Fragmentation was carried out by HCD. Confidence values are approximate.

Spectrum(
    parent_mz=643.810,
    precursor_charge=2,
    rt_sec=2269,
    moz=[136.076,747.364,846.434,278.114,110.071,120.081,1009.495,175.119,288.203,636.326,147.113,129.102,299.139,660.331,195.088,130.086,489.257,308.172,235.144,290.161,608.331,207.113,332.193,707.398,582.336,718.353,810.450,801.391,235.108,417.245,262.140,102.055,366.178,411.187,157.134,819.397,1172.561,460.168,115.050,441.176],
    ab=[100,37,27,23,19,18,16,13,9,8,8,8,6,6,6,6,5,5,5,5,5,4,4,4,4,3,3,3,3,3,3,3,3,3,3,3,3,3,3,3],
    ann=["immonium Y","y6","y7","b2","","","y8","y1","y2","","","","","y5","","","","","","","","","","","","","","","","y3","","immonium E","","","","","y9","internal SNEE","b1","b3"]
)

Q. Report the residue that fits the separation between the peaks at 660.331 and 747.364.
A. The residue matching the gap of 87.033 is serine (S), residue mass 87.032.

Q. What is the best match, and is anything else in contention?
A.
1) [Carbamyl]-AYYVSNEELR (90%)

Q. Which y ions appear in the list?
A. y1, y2, y3, y5, y6, y7, y8 and y9.

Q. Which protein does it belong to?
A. Elongation factor 1-gamma (EEF1G, P26641), residues 76 to 85.

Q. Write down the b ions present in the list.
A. b1, b2 and b3.